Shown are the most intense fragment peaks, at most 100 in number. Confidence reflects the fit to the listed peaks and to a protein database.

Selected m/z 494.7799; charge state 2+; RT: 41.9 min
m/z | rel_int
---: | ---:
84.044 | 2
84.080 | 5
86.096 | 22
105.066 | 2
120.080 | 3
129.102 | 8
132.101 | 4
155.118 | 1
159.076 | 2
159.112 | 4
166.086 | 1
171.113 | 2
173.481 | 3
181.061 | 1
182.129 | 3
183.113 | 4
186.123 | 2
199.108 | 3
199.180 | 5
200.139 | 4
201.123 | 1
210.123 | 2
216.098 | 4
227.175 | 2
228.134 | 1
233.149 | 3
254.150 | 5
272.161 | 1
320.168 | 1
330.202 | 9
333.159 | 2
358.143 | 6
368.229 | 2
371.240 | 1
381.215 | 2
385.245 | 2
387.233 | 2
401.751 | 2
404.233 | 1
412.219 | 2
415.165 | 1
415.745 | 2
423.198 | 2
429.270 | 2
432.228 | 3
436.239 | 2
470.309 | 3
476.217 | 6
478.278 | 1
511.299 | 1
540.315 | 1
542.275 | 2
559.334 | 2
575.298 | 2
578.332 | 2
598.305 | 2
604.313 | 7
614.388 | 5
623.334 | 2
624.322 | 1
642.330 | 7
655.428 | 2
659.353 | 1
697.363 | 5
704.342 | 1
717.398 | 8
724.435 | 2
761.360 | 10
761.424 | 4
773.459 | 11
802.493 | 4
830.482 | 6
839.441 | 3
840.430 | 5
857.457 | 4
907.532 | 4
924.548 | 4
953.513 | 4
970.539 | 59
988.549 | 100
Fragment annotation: 476.217 [y4], 604.313 [y5], 717.398 [y6], 830.482 [y7], 415.745 [y7 2+], 159.076 [b2], 272.161 [b3], 385.245 [b4], 724.435 [b7], 436.239 [b8 2+], 201.123 [y2-CH4SO], 412.219 [y4-CH4SO], 540.315 [y5-CH4SO], 254.150 [b3-H2O], 988.549 [p], 84.080 [K-NH3 immonium], 86.096 [L/I immonium]
Plausible peptides:
#1 GTLLKPNM(+15.99)V 90%
Mods: oxidation on M8 | Calculated monoisotopic mass: 987.5423 Da | Mass error: +3.0 ppm | Explained intensity: 41% | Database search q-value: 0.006 | Neutral mass: 987.545 Da | Order taken from the database: G1-T2, P6-N7
Apparently also in the isolation window: QVM(+15.99)GKVPTI (2+, m/z 494.78): 132.101 [y1], 228.134 [b2], 233.149 [y2], 330.202 [y3], 429.270 [y4], 614.388 [y6], 659.353 [b6], 761.424 [y7], 857.457 [b8]

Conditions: Species of origin: Homo sapiens. Sample conditions: run type: fraction series; strain: SK-N-MC expressing HLA-A*02:01; material: cells; health: Ewing sarcoma; treatment: untreated; extract: HLA class I peptides (bb7.2 immunoprecipitation); fraction: 9. Take into account that no protease digestion was applied to these peptides. Analysis was carried out on Orbitrap Fusion.